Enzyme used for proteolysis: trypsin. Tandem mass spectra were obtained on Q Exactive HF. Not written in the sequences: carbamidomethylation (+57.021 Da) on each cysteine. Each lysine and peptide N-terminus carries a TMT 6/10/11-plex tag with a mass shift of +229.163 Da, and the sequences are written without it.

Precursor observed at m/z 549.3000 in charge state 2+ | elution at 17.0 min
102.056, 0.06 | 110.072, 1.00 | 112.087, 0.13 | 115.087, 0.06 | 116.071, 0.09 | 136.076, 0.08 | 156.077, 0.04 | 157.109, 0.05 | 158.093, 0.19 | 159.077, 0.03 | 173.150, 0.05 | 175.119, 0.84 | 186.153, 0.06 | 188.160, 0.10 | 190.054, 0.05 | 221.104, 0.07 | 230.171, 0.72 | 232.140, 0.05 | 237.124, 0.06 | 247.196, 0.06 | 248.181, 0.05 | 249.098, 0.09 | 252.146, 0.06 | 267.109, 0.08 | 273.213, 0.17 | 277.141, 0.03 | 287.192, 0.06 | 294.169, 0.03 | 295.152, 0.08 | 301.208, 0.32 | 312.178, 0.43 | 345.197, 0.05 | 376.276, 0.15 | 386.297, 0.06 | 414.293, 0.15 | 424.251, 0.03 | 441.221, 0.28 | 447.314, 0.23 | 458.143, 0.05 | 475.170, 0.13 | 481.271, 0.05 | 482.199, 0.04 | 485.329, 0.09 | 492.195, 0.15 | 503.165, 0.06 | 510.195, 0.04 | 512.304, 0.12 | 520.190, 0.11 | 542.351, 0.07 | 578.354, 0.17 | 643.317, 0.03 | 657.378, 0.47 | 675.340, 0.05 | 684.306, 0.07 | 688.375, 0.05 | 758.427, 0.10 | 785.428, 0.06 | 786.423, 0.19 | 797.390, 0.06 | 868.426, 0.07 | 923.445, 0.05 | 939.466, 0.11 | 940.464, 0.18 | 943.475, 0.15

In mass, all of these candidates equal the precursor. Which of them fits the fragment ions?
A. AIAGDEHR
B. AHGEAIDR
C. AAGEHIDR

Selected: A, AIAGDEHR. Counting the matched b and y ions gives 11 for A, 3 for B and 3 for C.

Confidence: almost certain, 99%
Identified fragments:
| m/z | ion |
|---|---|
| 175.12 | y(1) |
| 312.18 | y(2) |
| 441.22 | y(3) |
| 684.31 | y(6) |
| 797.39 | y(7) |
| 301.21 | b(1) |
| 414.29 | b(2) |
| 485.33 | b(3) |
| 542.35 | b(4) |
| 657.38 | b(5) |
| 786.42 | b(6) |
| 157.11 | y(1)-H2O |
| 158.09 | y(1)-NH3 |
| 294.17 | y(2)-H2O |
| 295.15 | y(2)-NH3 |
| 273.21 | a(1) |
| 386.30 | a(2) |
| 758.43 | a(6) |
| 249.10 | internal EH-H2O |
| 267.11 | internal EH |
| 102.06 | immonium E |
| 110.07 | immonium H |
| 112.09 | immonium R-NH3 |
| 230.17 | whole tag |